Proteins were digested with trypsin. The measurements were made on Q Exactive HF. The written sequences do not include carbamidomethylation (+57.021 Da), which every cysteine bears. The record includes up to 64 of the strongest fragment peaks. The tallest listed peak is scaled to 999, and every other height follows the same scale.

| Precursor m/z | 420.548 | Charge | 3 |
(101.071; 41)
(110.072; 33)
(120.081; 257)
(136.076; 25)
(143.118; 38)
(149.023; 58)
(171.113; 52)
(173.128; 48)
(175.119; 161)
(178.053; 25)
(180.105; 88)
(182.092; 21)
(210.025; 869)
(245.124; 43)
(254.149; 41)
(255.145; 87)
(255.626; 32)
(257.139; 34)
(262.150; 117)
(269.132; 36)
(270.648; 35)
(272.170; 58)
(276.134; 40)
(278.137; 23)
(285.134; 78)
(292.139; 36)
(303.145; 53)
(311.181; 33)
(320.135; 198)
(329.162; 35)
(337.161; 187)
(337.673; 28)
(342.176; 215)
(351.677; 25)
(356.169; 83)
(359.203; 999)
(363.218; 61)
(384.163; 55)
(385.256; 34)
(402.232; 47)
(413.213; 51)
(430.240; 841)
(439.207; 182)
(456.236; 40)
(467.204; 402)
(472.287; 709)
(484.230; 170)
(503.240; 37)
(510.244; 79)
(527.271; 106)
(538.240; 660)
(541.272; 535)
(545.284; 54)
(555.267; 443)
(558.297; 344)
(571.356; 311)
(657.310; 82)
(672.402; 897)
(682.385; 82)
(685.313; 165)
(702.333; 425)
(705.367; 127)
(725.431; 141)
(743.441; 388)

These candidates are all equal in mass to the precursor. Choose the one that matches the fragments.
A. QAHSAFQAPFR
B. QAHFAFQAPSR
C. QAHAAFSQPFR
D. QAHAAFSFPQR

B
The matched b and y ions number 2 for A, 12 for B, 2 for C and 2 for D.

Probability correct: 0.99
Peak identities: 359.20: y3; 430.24: y4; 538.24: b5-17; 541.27: y5-17; 555.27: b5; 702.33: b6; 467.20: b4-17; 558.30: y5; 120.08: immonium F; 342.18: y3-17; 320.14: b3-17; 337.16: b3; 484.23: b4; 685.31: b6-17; 175.12: y1; 705.37: y6; 262.15: y2; 527.27: a5; 180.11: y3(2+); 356.17: AHF internal; 285.13: HF internal; 413.21: y4-17; 245.12: y2-17; 101.07: a1; 276.13: FQ internal; 456.24: a4; 503.24: HFAF internal; 269.13: b5-18(2+); 270.65: y5-18(2+); 257.14: HF-28 internal; 110.07: immonium H; 278.14: b5(2+); 182.09: b2-18